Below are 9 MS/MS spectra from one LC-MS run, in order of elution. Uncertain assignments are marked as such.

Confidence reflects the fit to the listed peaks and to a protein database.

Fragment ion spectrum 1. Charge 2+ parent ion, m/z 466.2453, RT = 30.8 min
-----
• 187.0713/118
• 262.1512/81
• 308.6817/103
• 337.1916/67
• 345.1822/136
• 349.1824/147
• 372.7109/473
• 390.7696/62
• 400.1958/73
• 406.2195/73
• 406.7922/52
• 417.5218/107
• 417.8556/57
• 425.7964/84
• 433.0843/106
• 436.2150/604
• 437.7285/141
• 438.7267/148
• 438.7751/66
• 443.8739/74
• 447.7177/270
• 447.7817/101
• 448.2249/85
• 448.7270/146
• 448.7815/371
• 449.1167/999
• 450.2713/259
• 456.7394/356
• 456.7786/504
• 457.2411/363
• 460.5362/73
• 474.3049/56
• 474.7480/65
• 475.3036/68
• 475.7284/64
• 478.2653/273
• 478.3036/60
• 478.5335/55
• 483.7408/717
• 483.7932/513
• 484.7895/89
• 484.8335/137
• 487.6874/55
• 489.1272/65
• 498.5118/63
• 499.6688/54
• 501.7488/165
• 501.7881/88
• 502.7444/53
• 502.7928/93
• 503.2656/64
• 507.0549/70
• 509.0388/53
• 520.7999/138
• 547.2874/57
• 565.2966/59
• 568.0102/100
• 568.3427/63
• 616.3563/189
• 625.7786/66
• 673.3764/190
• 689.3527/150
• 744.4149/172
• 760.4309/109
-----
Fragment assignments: 262.1512 [y2] | 345.1822 [y7++] | 349.1824 [y3] | 436.2150 [y4] | 457.2411 [parent-H2O++] | 478.2653 [b5-H2O] | 565.2966 [b6-H2O] | 689.3527 [y7]
Proposed sequence: EIGPVSSSR
How sure: likely, 80%
Also possible: n/a

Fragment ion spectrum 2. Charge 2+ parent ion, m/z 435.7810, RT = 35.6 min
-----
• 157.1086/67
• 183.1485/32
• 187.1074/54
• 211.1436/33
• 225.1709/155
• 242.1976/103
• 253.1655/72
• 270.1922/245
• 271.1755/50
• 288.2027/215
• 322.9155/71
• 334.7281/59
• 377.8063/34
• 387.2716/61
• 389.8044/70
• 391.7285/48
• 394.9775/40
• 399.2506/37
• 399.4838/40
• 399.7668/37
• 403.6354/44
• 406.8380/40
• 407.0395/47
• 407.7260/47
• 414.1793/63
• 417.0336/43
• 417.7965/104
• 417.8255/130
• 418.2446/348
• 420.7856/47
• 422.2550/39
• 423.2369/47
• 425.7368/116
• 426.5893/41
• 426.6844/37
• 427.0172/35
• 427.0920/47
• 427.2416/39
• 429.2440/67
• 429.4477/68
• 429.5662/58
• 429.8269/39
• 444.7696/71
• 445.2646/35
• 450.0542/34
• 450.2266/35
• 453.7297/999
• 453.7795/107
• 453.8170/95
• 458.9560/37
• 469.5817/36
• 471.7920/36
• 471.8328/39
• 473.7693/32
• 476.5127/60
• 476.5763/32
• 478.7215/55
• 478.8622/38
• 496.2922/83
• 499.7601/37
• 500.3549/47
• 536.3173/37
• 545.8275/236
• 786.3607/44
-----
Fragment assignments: none made
Proposed sequence: no reliable match

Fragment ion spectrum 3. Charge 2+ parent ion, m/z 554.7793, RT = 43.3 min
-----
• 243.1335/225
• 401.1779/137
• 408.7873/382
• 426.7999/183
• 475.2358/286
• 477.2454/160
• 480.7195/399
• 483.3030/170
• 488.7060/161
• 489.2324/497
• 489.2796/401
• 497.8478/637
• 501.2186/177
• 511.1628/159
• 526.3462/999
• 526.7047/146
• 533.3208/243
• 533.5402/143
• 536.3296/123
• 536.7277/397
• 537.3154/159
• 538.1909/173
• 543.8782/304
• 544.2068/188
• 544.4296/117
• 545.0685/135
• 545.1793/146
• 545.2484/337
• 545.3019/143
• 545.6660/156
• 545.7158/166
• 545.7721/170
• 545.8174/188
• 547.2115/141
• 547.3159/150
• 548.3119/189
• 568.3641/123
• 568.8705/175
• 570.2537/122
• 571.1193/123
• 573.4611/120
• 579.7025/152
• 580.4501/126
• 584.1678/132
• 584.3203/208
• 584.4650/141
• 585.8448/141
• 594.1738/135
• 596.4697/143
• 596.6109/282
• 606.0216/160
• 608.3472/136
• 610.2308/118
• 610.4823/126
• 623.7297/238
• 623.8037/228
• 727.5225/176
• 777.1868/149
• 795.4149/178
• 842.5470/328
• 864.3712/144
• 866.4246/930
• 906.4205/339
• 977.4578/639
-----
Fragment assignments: 243.1335 [b2] | 477.2454 [internal-KNYA] | 480.7195 [b8-NH3++] | 489.2324 [b8++] | 501.2186 [b4] | 545.7721 [parent-H2O++] | 866.4246 [y7] | 906.4205 [b7] | 977.4578 [b8]
Proposed sequence: IEEEKNYAL
How sure: toss-up, 60%
Also possible: n/a

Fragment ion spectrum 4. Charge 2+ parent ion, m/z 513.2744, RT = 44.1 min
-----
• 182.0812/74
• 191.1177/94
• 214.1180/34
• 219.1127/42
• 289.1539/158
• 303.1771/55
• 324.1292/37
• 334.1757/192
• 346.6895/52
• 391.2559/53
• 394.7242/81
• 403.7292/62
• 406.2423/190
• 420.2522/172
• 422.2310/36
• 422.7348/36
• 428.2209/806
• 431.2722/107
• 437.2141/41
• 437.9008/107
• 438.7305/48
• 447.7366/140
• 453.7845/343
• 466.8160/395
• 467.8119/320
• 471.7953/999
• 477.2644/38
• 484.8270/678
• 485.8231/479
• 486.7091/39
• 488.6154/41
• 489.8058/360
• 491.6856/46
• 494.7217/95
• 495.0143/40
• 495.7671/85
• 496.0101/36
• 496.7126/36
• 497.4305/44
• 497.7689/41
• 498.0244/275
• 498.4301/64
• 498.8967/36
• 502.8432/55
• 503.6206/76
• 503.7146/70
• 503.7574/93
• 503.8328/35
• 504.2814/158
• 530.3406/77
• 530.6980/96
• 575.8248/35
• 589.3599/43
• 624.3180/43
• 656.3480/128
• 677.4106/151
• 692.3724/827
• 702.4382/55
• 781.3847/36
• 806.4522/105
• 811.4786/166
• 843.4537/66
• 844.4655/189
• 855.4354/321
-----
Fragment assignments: 182.0812 [y1] | 334.1757 [b3] | 346.6895 [y6++] | 422.7348 [b8++] | 428.2209 [y7++] | 692.3724 [y6] | 844.4655 [b8] | 855.4354 [y7]
Proposed sequence: AVYPVRSAY
How sure: long shot, 35%
Also possible: n/a
Likely co-fragmented peptide: GEHLKTDLL [z=2] - 324.1292 [b3] | 437.2141 [b4] | 702.4382 [y6] | 781.3847 [b7]

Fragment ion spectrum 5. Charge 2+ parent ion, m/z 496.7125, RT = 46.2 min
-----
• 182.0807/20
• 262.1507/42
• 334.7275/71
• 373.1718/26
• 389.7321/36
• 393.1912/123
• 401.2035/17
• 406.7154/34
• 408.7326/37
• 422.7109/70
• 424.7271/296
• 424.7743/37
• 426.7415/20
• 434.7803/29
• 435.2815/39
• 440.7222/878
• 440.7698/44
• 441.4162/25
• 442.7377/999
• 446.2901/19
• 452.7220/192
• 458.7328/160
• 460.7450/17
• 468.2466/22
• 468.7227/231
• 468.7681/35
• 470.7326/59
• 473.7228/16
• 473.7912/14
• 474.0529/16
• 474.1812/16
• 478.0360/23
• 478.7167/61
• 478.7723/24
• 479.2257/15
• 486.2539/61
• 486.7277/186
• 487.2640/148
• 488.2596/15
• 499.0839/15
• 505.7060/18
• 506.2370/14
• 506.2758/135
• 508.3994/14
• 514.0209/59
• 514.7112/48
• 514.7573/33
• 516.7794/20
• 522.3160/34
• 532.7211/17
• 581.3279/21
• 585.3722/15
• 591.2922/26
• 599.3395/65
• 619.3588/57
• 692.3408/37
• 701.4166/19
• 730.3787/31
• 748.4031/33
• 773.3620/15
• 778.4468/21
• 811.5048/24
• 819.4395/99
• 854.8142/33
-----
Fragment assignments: none made
Proposed sequence: no confident match

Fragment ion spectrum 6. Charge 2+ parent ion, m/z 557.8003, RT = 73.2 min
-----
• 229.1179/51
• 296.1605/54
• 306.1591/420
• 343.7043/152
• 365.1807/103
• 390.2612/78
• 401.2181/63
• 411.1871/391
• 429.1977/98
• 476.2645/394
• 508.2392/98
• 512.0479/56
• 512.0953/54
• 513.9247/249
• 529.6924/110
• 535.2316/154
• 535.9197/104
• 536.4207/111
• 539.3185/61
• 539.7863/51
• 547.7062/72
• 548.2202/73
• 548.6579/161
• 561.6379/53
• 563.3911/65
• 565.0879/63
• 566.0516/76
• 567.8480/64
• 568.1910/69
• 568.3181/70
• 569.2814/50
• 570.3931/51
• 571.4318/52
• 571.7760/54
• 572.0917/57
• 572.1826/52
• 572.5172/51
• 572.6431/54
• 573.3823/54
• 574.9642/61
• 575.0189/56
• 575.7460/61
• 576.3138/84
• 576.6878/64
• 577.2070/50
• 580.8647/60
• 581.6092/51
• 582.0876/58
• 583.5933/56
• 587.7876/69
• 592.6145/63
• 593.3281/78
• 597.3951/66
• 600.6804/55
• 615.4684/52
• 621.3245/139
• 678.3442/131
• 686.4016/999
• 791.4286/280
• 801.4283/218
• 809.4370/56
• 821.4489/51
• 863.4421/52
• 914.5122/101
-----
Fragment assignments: 229.1179 [internal-LD] | 296.1605 [b3-H2O] | 306.1591 [y2] | 343.7043 [y6++] | 401.2181 [y7++] | 411.1871 [b4-H2O] | 429.1977 [b4] | 476.2645 [y4] | 508.2392 [b5-H2O] | 621.3245 [b6-H2O] | 678.3442 [b7-H2O] | 686.4016 [y6] | 791.4286 [b8-H2O] | 801.4283 [y7] | 809.4370 [b8] | 914.5122 [y8]
Proposed sequence: EALDPLGIMR
How sure: very likely, 95%
Also possible: n/a
PTMs: none
Protein match: HCLS1-binding protein 3 (HS1BP3, Q53T59)
Organism: Homo sapiens

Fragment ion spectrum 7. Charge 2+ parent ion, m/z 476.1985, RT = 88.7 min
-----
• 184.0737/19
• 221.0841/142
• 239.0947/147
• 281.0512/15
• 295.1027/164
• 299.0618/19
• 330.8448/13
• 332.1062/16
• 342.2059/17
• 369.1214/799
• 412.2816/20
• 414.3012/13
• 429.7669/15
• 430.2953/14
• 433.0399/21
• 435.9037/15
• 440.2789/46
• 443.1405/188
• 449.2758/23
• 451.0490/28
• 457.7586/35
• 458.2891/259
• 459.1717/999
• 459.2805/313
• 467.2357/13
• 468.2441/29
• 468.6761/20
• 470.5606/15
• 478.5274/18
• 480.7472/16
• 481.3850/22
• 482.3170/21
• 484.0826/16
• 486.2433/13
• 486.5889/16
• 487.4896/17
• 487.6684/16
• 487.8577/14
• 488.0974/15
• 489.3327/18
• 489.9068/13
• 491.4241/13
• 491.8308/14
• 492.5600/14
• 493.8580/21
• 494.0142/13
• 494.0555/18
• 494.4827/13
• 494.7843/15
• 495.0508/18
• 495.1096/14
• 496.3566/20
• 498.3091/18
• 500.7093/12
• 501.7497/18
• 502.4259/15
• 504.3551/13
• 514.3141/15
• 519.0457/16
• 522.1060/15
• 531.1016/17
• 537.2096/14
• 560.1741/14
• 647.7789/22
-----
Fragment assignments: none made
Proposed sequence: no confident match

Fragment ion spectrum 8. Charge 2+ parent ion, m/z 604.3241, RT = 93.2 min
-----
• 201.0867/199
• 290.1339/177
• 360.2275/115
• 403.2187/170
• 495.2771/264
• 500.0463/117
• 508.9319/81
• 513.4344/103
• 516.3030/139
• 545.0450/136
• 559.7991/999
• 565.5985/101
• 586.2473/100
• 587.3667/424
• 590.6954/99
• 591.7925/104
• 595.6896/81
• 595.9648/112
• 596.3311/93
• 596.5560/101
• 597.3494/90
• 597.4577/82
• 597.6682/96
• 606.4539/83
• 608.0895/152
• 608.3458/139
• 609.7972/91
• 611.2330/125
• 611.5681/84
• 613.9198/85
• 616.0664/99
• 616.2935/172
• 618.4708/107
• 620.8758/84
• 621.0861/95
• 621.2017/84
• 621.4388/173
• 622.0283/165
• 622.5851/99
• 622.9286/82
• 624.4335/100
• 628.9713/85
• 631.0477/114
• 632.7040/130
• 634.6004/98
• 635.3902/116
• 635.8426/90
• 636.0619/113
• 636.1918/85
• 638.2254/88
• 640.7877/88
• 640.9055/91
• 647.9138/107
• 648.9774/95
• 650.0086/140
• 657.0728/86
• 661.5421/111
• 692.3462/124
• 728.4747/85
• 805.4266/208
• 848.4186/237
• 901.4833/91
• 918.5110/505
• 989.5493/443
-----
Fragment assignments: 201.0867 [y2-H2O] | 290.1339 [y3] | 360.2275 [b3] | 403.2187 [y4] | 516.3030 [y5] | 692.3462 [b6] | 805.4266 [b7] | 848.4186 [y8] | 901.4833 [b8-NH3] | 918.5110 [b8] | 989.5493 [b9]
Proposed sequence: FLVSNMLLAEA
How sure: very likely, 95%
Also possible: n/a
PTMs: none
Protein match: Phosphoinositide-3-kinase-interacting protein 1 (PIK3IP1, Q96FE7)
Organism: Homo sapiens

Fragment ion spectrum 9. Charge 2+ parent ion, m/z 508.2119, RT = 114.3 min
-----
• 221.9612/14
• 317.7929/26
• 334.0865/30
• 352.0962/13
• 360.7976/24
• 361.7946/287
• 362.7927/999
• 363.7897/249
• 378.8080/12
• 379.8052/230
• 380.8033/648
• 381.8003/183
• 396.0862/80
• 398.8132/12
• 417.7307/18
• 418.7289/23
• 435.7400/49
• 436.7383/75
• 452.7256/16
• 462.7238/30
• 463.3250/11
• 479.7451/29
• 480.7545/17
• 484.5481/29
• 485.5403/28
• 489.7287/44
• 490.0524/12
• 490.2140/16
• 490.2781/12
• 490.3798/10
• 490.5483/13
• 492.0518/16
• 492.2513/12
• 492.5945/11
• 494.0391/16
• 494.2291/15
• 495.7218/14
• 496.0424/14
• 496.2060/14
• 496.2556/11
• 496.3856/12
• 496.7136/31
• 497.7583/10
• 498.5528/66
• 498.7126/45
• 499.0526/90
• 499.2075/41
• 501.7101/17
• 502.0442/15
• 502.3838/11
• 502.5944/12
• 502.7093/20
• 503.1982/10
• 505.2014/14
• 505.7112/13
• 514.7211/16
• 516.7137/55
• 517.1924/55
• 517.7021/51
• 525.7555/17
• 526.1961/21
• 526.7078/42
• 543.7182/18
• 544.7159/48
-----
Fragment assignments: none made
Proposed sequence: unidentified

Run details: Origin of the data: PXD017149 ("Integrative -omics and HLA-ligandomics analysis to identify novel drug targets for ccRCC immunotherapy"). The sample was taken from Homo sapiens. The peptides were analyzed without enzymatic digestion. Instrument: LTQ Orbitrap, CID.